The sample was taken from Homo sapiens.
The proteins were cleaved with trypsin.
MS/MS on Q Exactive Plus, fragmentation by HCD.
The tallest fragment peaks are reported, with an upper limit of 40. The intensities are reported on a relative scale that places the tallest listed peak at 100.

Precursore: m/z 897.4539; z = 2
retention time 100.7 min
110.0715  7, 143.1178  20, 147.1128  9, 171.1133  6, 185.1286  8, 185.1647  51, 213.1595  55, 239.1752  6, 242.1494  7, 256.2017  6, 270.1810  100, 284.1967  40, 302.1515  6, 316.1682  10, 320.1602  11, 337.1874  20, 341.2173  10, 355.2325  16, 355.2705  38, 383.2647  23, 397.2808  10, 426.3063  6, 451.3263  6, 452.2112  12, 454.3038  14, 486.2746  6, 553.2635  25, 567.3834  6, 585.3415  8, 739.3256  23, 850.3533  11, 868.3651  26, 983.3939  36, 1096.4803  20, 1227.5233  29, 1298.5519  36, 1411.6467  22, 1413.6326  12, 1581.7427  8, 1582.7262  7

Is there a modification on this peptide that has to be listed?
Yes, it bears oxidation to kynurenine on W15.

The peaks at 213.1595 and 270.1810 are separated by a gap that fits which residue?
The residue mass of glycine (G) is 57.0215, which matches the gap of 57.0215.

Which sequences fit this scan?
{"VLGILAMIDEGETDW[Trp->Kynurenin]K": "probable"}

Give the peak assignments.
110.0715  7 none, 143.1178  20 internal LG-CO, 147.1128  9 y1, 171.1133  6 internal LG, 185.1286  8 internal LA, 185.1647  51 a2, 213.1595  55 b2, 239.1752  6 none, 242.1494  7 none, 256.2017  6 none, 270.1810  100 b3, 284.1967  40 internal LGI, 302.1515  6 none, 316.1682  10 internal LAM, 320.1602  11 y2-NH3, 337.1874  20 y2, 341.2173  10 none, 355.2325  16 internal GILA, 355.2705  38 a4, 383.2647  23 b4, 397.2808  10 internal LGIL, 426.3063  6 none, 451.3263  6 none, 452.2112  12 y3, 454.3038  14 none, 486.2746  6 none, 553.2635  25 y4, 567.3834  6 b6, 585.3415  8 none, 739.3256  23 y6, 850.3533  11 y7-H2O, 868.3651  26 y7, 983.3939  36 y8, 1096.4803  20 y9, 1227.5233  29 y10, 1298.5519  36 y11, 1411.6467  22 y12, 1413.6326  12 none, 1581.7427  8 y14, 1582.7262  7 none

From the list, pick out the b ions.
b2, b3, b4 and b6.

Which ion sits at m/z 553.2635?
m/z 553.2635 is labelled y4, which refers to the last 4 residues (TDWK), charge 1+.

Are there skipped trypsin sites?
The peptide contains none.

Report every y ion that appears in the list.
y1, y2, y3, y4, y6, y7, y8, y9, y10, y11, y12 and y14.